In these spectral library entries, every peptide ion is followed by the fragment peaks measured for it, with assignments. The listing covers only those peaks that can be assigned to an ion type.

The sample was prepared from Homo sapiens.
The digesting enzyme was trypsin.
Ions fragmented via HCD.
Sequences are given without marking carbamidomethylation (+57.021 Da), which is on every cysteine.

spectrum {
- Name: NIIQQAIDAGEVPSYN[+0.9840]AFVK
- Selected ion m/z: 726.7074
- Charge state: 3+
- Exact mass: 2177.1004
#m/e, RelativeIntensity %, Annotation
102.056, 40.0, immonium E
120.081, 42.3, immonium F
129.103, 18.1, y1-H2O
130.086, 10.6, y1-NH3
136.076, 22.9, immonium Y
147.113, 30.4, y1
185.091, 8.9, internal PS
187.072, 30.6, internal DA
200.139, 27.6, a2
228.134, 26.1, b2
244.094, 22.8, internal DAG
463.733, 25.5, y8²⁺
464.288, 17.1, y4
469.278, 11.0, b4
579.310, 15.2, y5
668.383, 18.6, b6
742.380, 14.3, y6
781.447, 13.6, b7
829.403, 19.3, y7
908.448, 10.1, y8-H2O
926.462, 100.0, y8
1025.526, 12.1, y9
}
Confidence: 99%

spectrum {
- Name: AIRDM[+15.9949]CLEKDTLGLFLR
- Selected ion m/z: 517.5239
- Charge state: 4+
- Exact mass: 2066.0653
#m/e, RelativeIntensity %, Annotation
120.081, 65.1, immonium F
143.118, 28.3, internal LG-CO
157.134, 19.0, a2
158.093, 9.9, y1-NH3
171.113, 7.0, internal LG
175.119, 53.1, y1
185.129, 7.1, b2
218.139, 6.9, y3²⁺
233.165, 18.1, internal LF-CO
261.161, 9.5, internal LF
271.177, 11.8, y2-NH3
288.203, 39.3, y2
318.181, 7.6, internal GLF
418.246, 8.6, y3-NH3
435.272, 100.0, y3
456.260, 8.2, b4
548.357, 19.8, y4
603.292, 6.7, b5
605.377, 92.2, y5
615.783, 7.8, b10-H2O²⁺
624.788, 11.4, b10²⁺
675.313, 7.4, b11²⁺
763.321, 12.1, b6
848.412, 8.6, a7
876.407, 11.1, b7
941.454, 17.5, b8-CH4SO
1005.450, 23.5, b8
}
Confidence: 99%